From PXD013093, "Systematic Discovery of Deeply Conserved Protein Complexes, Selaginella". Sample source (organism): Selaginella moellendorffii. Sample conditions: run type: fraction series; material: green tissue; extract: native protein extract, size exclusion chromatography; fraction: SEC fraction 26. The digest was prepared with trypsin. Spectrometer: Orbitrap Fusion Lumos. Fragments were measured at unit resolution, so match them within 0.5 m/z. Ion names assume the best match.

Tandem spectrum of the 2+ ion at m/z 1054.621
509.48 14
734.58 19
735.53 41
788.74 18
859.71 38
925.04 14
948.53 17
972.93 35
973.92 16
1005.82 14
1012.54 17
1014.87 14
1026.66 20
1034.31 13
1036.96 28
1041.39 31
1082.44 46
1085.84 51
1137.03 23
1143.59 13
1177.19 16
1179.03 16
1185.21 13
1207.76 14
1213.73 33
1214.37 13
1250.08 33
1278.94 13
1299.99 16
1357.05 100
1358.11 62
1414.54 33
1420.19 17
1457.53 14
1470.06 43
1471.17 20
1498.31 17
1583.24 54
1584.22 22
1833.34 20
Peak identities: 1357.05 = y13 | 1358.11 = y13 isotope | 1583.24 = y15 | 1085.84 = y10 | 1470.06 = y14 | 735.53 = y14++ or b8-NH3 | 859.71 = y8 | 972.93 = y9 | 1250.08 = b13 | 1137.03 = b12 | 1584.22 = y15 isotope | 1471.17 = y14 isotope | 734.58 = b8-H2O | 788.74 = y7 | 1420.19 = b15 | 973.92 = y9 isotope | 1299.99 = y12 | 509.48 = b6-NH3 | 1005.82 = b11-H2O | 1185.21 = y11
Candidates, best first:
1. GIAGNILLGDVILAVDNLSIK - 0.99
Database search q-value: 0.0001
Precursor neutral mass: 2107.227 Da
Order taken from the database: G1-I6, D16-K21